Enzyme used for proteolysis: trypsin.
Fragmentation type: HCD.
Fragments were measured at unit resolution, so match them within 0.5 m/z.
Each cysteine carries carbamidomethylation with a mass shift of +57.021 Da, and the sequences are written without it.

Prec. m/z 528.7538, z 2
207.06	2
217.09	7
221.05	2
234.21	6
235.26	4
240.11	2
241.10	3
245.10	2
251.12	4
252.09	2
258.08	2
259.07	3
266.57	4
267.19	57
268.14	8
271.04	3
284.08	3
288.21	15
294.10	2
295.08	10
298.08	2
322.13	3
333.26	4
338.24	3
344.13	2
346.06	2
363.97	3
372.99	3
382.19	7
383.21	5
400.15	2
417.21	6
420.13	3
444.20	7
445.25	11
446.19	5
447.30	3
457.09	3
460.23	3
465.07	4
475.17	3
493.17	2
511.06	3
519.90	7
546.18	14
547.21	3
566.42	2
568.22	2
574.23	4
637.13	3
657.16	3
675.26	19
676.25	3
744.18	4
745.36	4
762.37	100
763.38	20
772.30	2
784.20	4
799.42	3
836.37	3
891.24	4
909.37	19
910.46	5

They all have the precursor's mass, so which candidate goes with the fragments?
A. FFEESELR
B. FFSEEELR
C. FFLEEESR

Answer: B, FFSEEELR. Matches (b and y ions) = 5 for A, 10 for B and 4 for C.

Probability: 99%
Peak labels: {"288.21": "y2 +LR", "417.21": "y3 +E", "546.18": "y4 +E", "675.26": "y5 +E", "762.37": "y6 +S", "909.37": "y7 +F", "295.08": "b2 +FF", "382.19": "b3 +S", "400.15": "y3-NH3", "493.17": "b4-H2O", "267.19": "a2", "547.21": "y4 13C", "676.25": "y5 13C", "763.38": "y6 13C", "910.46": "y7 13C"}